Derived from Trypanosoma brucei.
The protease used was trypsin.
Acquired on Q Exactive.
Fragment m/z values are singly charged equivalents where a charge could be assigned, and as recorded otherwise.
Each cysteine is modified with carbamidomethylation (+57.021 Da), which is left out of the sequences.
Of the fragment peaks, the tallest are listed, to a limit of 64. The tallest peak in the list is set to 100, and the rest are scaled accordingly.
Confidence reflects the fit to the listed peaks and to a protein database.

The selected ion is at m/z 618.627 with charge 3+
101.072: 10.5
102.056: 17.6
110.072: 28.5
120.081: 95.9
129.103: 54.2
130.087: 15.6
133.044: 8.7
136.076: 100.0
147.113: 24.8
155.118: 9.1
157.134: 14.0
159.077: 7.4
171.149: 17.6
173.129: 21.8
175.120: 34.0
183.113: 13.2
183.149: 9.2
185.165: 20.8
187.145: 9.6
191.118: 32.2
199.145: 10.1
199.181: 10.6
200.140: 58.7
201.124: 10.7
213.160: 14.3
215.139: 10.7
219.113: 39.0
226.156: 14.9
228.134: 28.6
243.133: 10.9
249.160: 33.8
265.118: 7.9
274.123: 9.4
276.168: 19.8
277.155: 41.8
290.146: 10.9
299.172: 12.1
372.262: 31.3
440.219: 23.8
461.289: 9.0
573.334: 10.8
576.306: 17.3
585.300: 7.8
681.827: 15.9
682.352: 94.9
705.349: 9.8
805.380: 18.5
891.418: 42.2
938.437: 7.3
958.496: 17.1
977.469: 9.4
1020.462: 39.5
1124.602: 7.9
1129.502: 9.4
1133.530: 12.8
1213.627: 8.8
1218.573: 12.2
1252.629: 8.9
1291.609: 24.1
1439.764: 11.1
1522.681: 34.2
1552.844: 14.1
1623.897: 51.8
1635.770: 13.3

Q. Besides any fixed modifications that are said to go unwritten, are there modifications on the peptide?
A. Negative.

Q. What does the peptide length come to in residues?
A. 17 amino acid residues.

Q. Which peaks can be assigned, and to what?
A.
y1	147.113
y4	461.289
y5	576.306
y6	705.349
y8	891.418
y10	1133.530
y12	1291.609
y13^2	681.827
y14	1522.681
y15	1635.770
b2	219.113
b10	1020.462
y1-H2O	129.103
y1-NH3	130.087
a2	191.118
imm. E	102.056
imm. F	120.081
imm. C(cam)	133.044

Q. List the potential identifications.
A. FALCASAIEGEEDASRK
Confidence in the match: 99%
Other contenders: -

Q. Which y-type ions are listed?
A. y1, y4, y5, y6, y8, y10, y12, y13, y14 and y15.

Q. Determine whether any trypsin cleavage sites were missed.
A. 1 left uncut: after R16.

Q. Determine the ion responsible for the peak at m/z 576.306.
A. Identity of m/z 576.306: y5 - the last 5 residues (DASRK), charge 1+.